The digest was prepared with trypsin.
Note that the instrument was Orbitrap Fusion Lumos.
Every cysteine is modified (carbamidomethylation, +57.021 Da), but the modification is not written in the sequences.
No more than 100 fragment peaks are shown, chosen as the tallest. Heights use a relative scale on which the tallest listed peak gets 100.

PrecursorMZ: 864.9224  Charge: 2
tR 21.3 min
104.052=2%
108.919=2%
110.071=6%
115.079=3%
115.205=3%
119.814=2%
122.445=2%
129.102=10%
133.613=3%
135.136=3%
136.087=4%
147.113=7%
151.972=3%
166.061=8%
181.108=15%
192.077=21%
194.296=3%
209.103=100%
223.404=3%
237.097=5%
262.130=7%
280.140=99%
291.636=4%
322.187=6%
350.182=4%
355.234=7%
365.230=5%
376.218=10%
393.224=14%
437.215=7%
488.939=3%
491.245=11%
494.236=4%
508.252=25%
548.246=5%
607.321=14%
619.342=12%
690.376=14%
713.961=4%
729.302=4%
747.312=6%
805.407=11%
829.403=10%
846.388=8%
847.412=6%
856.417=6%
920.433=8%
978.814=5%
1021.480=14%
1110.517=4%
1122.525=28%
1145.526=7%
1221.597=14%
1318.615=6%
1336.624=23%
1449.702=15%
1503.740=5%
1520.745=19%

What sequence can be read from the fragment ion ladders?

For the precursor at m/z 864.9224 in charge state 2+, the neutral mass is 1727.830 Da.

y ions read from the C-terminal end; the starting point is water plus a proton (19.018):
y1 147.113: +128.095 = K
y3 376.218: +229.105 = a gap (could be Q + T, in either order)
y4 491.245: +115.027 = D
y5 619.342: +128.097 = K
y6 690.376: +71.034 = A
y7 805.407: +115.031 = D
y8 920.433: +115.026 = D
y9 1021.480: +101.047 = T
y10 1122.525: +101.045 = T
y11 1221.597: +99.072 = V
y12 1336.624: +115.027 = D
y13 1449.702: +113.078 = L/I
y14 1520.745: +71.043 = A
MH+ - last y ion: 208.09 = a gap (could be A + H, in either order)

b series, read from the N-terminus, beginning at a proton (1.007):
b2 209.103: +208.096 = a gap (could be A + H, in either order)
b3 280.140: +71.037 = A
b4 393.224: +113.084 = L/I
b5 508.252: +115.028 = D
b6 607.321: +99.069 = V
b(n) 1110.517: +503.196 = a gap (residues unknown)

Together the steps give <208.096>ALDVTTDDAKD<229.105>K, with each open stretch written as its mass. Read L as L or I.

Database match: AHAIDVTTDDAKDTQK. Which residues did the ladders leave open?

AH weighs 208.096, for the gap of 208.096.
TQ weighs 229.106, for the gap of 229.105.
The whole peptide comes to 1727.833 Da, against 1727.830 measured.

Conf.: 99%
Annotated peaks: b2 209.103, b3 280.140, y10 1122.525, b5 508.252, y12 1336.624, y14 1520.745, y13 1449.702, a2 181.108, b4 393.224, y9 1021.480, y11 1221.597, y6 690.376, b6 607.321, y5 619.342, y7 805.407, y4 491.245, y3 376.218, y1-H2O 129.102, y15(2+) 829.403, y8 920.433, y1 147.113, internal-HAID 437.215, b3-H2O 262.130, y12-H2O 1318.615, immonium H 110.071, prec-NH3(2+) 856.417, internal-HAI 322.187, a4 365.230, b11 1110.517